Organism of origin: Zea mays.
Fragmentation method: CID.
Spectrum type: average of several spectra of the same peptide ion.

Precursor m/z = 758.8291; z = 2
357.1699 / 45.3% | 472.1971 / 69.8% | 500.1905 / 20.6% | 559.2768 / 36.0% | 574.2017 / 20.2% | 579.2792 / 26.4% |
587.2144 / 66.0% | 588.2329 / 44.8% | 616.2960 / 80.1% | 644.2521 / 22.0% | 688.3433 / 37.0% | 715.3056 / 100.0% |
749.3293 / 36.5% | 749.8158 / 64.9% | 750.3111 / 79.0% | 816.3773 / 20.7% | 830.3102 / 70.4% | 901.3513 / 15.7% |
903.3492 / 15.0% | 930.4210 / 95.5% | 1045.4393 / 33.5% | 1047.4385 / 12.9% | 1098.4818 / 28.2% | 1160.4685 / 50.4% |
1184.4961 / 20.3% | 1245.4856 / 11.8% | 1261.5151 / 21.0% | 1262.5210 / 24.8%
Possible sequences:
1) SPATDDGGEAGGETPR, 99%
Modifications: none
Molecular formula: C59H93N19O28
Theoretical neutral mass: 1515.6437 Da
Share of listed intensity explained: 79%
Order not fixed by the main ion series: P2-A3, G12-T14, P15-R16
What each peak is:
  559.2768 y5
  616.2960 y6 +G
  816.3773 y8 +EA
  930.4210 y10 +GG
  1045.4393 y11 +D
  1160.4685 y12 +D
  1261.5151 y13 +T
  715.3056 y15++ +PA
  357.1699 b4
  472.1971 b5 +D
  587.2144 b6 +D
  644.2521 b7 +G
  830.3102 b9 +GE
  901.3513 b10 +A
  1245.4856 b14
  749.8158 prec-H2O++
  750.3111 prec-NH3++
  500.1905 PATDD internal
  1262.5210 y13 isotope